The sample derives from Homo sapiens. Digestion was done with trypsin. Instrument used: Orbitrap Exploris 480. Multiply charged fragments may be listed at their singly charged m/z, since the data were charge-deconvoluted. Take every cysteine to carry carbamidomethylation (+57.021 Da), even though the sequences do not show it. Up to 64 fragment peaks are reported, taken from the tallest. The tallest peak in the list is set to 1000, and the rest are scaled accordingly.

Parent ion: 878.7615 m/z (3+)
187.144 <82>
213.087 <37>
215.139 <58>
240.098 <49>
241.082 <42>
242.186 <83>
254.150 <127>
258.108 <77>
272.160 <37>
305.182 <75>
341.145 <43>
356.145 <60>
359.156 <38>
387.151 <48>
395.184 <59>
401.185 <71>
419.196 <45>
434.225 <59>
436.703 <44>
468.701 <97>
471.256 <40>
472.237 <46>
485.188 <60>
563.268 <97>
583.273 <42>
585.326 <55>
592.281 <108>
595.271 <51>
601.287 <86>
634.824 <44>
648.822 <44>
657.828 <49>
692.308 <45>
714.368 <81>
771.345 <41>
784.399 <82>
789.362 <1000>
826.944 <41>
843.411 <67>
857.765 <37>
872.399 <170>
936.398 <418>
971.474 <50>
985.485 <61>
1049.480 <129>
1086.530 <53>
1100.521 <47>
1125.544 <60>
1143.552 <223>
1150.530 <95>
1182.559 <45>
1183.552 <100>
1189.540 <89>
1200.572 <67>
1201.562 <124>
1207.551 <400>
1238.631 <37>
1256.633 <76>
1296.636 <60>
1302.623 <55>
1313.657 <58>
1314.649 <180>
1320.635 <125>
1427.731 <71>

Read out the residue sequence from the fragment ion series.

Charge 3+ and m/z 878.7615 put the neutral mass of the precursor at 2633.263 Da.

The y-ion series, read from the C-terminus, with a start of 19.018 (water plus a proton):
y(n) 305.182: +286.164 = an unassigned stretch
y(n) 434.225: +129.043 = E
y(n) 563.268: +129.043 = E
y(n) 692.308: +129.040 = E
y(n) 789.362: +97.054 = P
y(n) 936.398: +147.036 = M(+15.99)
y(n) 1049.480: +113.082 = L/I
y(n) 1150.530: +101.050 = T
y(n) 1207.551: +57.021 = G
y(n) 1320.635: +113.084 = L/I
Last y -> MH+ (whole peptide): 1313.63 = an unassigned stretch

b series, N-terminal residue first, counted from a proton (1.007):
b2 242.186: +241.179 = possibly K + L/I
b4 472.237: +230.051 = a mass that would fit D + D
b5 585.326: +113.089 = L/I
b6 714.368: +129.042 = E
b7 843.411: +129.043 = E
b8 971.474: +128.063 = Q
b9 1100.521: +129.047 = E
b10 1201.562: +101.041 = T
b11 1314.649: +113.087 = L/I
b12 1427.731: +113.082 = L/I

These singly charged ions give only part of the sequence: (241.179 Da)(230.051 Da)LEEQETLLGTLM(ox)PEEE(286.164 Da). Any L could be I.

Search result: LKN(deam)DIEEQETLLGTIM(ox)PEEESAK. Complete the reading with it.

- LK: calculated 241.179, observed 241.179
- N(deam)D: calculated 230.054, observed 230.051
- SAK: calculated 286.164, observed 286.164
The peptide's calculated mass is 2633.263 Da.

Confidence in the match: 95%
Fragment assignments:
187.144  internal TL-CO
215.139  internal TL
240.098  internal EQ-H2O
242.186  b2
254.150  internal LGT-H2O
258.108  internal EQ
272.160  internal LGT
305.182  y3
356.145  internal PEE
359.156  internal KN(deam)D
387.151  internal EEQ
395.184  y7^2+
419.196  internal GTIM(ox)
434.225  y4
436.703  y8-CH4SO^2+
468.701  y8^2+
472.237  b4
485.188  internal PEEE
563.268  y5
585.326  b5
592.281  b10-H2O^2+
595.271  y11-H2O^2+
601.287  b10^2+
648.822  b11-H2O^2+
657.828  b11^2+
692.308  y6
714.368  b6
771.345  y7-H2O
784.399  b14-H2O^2+
789.362  y7
843.411  b7
872.399  y8-CH4SO
936.398  y8
971.474  b8
985.485  y9-CH4SO
1049.480  y9
1086.530  y10-CH4SO
1100.521  b9
1143.552  y11-CH4SO
1150.530  y10
1183.552  b10-H2O
1189.540  y11-H2O
1201.562  b10
1207.551  y11
1256.633  y12-CH4SO
1296.636  b11-H2O
1302.623  y12-H2O
1314.649  b11
1320.635  y12
1427.731  b12